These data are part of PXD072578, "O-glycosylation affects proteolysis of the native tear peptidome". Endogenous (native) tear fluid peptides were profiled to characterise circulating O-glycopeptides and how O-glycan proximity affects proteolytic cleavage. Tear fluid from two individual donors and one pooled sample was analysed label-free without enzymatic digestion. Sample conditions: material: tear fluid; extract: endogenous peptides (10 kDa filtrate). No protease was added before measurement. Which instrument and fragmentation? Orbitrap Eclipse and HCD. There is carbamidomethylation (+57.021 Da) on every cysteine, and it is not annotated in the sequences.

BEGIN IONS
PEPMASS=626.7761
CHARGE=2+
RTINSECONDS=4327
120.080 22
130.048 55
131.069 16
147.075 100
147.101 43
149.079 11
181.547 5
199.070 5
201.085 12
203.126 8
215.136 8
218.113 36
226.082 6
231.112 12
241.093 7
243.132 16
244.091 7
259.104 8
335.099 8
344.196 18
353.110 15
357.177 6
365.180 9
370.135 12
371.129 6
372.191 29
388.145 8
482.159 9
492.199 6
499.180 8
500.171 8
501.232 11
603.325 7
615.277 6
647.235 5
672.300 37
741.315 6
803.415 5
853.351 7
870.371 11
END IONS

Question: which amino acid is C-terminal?
Q (glutamine).

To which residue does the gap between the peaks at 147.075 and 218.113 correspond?
Peak-to-peak difference 71.038; matches alanine (A), residue mass 71.037.

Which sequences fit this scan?
[Gln->pyro-Glu]-QFIENGSEFAQ
Certainty: almost certain

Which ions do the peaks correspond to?
147.075 y1 +Q, 218.113 y2 +A, 365.180 y3 +F, 259.104 b2 +[Gln->pyro-Glu]-QF, 372.191 b3 +I, 501.232 b4 +E, 615.277 b5 +N, 672.300 b6 +G, 130.048 y1-17, 201.085 y2-17, 241.093 b2-18, 741.315 b7-18, 870.371 b8-18, 231.112 a2, 344.196 a3, 215.136 internal-IE-28, 226.082 internal-EN-18, 243.132 internal-IE, 244.091 internal-EN, 357.177 internal-IEN, 388.145 internal-ENGS, 120.080 imm. F